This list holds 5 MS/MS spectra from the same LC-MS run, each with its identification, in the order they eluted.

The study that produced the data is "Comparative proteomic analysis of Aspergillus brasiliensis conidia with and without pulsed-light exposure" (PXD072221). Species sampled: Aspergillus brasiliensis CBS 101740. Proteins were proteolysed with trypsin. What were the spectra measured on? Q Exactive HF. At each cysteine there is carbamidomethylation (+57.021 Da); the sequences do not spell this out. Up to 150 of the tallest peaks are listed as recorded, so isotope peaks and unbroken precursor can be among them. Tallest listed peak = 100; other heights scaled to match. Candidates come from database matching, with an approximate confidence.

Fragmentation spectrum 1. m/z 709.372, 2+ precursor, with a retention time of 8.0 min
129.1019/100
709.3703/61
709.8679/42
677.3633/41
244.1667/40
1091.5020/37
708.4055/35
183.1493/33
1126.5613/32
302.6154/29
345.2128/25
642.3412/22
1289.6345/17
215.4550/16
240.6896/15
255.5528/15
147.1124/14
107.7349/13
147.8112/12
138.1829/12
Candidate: KVVSTM[+15.9949]NPAETPK, confident
Modified residues: oxidation on M6
Formula: C60H104N16O21S
Organism: Aspergillus brasiliensis
Neutral mass: 1416.729 Da
Annotated peaks:
129.1019  y1-H2O+
147.1124  y1+
244.1667  y2+
345.2128  y3+
642.3412  y6+
709.3703  precursor++
709.8679  precursor++ iso1
1091.5020  y10+
1289.6345  y12+

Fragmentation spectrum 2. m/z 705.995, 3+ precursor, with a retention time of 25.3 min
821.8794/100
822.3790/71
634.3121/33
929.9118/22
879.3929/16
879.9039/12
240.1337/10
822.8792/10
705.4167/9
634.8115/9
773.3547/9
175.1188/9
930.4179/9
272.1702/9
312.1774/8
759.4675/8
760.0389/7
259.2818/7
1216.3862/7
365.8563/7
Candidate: GTVTDPYDAGNRDEQPGAPR, probable
Modified residues: none
Formula: C87H134N28O34
Organism: Aspergillus brasiliensis
Neutral mass: 2114.963 Da
Annotated peaks:
175.1188  y1+
240.1337  b3-H2O+
272.1702  y2+
634.3121  y12++
634.8115  y12++ iso1
773.3547  y14++
821.8794  y15++
822.3790  y15++ iso1
822.8792  y15++ iso2
879.3929  y16++
929.9118  y17++
930.4179  y17++ iso1

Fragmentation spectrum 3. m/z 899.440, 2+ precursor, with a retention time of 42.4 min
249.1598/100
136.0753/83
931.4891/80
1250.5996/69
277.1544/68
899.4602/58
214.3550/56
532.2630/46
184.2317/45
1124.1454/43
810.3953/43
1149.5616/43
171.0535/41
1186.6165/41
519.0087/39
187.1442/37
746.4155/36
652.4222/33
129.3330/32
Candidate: YIEAATAM[+15.9949]GQITEVER, probable
Modified residues: oxidation on M8
Formula: C76H124N20O28S
Organism: Aspergillus brasiliensis
Neutral mass: 1796.865 Da
Annotated peaks:
136.0753  immonium Y
249.1598  a2+
277.1544  b2+
532.2630  y4+
746.4155  y6+
931.4891  y8+
1149.5616  y10+
1250.5996  y11+

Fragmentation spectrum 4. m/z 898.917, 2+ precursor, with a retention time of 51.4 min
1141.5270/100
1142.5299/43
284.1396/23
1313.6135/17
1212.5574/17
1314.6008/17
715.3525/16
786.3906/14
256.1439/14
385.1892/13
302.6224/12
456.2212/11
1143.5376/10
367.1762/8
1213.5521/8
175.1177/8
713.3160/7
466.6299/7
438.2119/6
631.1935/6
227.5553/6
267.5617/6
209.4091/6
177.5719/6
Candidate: AEPWTAPEEAPSPMAGR, probable
Modified residues: none
Formula: C78H117N21O26S
Organism: Aspergillus brasiliensis
Neutral mass: 1795.819 Da
Annotated peaks:
175.1177  y1+
256.1439  int(PW-CO)
284.1396  int(PW)
385.1892  y8-NH3++
456.2212  int(PWTA)
715.3525  y7+
786.3906  y8+
1141.5270  y11+
1142.5299  y11+ iso1
1143.5376  y11+ iso2
1212.5574  y12+
1213.5521  y12+ iso1
1313.6135  y13+

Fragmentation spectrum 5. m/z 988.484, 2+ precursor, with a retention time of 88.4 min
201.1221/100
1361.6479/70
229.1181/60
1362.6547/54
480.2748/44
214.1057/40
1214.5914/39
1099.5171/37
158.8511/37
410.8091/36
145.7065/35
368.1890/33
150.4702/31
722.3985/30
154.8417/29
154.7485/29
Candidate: DLESGLFDEFTLEGIYK, probable
Modified residues: none
Formula: C91H134N18O31
Organism: Aspergillus brasiliensis
Neutral mass: 1974.953 Da
Annotated peaks:
201.1221  a2+
229.1181  b2+
480.2748  y4+
722.3985  y6+
1214.5914  y10+
1361.6479  y11+
1362.6547  y11+ iso1